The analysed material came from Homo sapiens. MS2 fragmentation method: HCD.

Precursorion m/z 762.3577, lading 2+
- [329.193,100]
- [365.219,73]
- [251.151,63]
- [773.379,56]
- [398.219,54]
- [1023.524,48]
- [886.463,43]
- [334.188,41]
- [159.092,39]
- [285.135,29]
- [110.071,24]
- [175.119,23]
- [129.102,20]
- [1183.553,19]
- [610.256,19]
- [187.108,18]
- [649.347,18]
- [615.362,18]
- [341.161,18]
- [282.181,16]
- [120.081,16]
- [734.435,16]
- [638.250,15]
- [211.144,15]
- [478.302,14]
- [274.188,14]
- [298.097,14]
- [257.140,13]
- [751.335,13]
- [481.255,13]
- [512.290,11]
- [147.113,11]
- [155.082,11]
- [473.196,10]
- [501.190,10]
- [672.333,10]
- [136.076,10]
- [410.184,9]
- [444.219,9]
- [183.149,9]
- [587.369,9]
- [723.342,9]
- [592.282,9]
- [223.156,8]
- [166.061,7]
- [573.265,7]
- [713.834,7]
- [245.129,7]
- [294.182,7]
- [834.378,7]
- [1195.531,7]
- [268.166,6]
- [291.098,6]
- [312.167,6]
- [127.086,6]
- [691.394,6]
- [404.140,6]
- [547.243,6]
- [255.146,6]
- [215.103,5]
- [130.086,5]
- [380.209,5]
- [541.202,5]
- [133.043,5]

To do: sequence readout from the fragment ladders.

Precursor at m/z 762.3577 and 2+, hence neutral mass 1522.701 Da.

Series: y; read from: C-terminus; start: water plus a proton (19.018):
y1 175.119: +156.101 = R
y3 329.193: +154.074 = possibly G + P (order not shown)
y4 444.219: +115.026 = D
y5 573.265: +129.046 = E
y6 672.333: +99.068 = V
y7 773.379: +101.046 = T
y8 886.463: +113.084 = L/I
y9 1023.524: +137.061 = H
y10 1183.553: +160.029 = C(+57.02)
From the end of the y ladder to the whole peptide (MH+): 340.16 = a gap of unknown composition

b fragments, read from the N-terminus, starting with one proton (1.007):
b2 155.082: +154.075 = possibly G + P (order not shown)
b3 341.161: +186.079 = W
b4 501.190: +160.029 = C(+57.02)
b5 638.250: +137.060 = H
b6 751.335: +113.085 = L/I
b ion 1195.531: +444.196 = a gap of unknown composition
Interval from the last b ion to the full peptide (MH+ less H2O): 310.17 = a gap of unknown composition

Putting the steps together: {154.075}WC(+57.02)HLTVED{154.074}R. This is not a full sequence. Read L as L or I.

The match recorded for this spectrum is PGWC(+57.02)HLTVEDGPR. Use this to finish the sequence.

154.075 Da is PG, whose residues add up to 154.074.
154.074 Da is GP, whose residues add up to 154.074.
The peptide's calculated mass is 1522.699 Da.

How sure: 0.99
Fragment matches:
110.071 immonium H
127.086 a2
133.043 immonium C(cam)
155.082 b2
159.092 immonium W
175.119 y1
223.156 internal-HL-CO
251.151 internal-HL
255.146 y2-NH3
298.097 internal-C(+57.02)H
312.167 y3-NH3
329.193 y3
341.161 b3
404.140 internal-GWC(+57.02)
444.219 y4
473.196 a4
501.190 b4
541.202 internal-GWC(+57.02)H
573.265 y5
592.282 y10++
610.256 a5
638.250 b5
672.333 y6
713.834 y12++
723.342 a6
751.335 b6
773.379 y7
834.378 b7-H2O
886.463 y8
1023.524 y9
1183.553 y10
1195.531 b10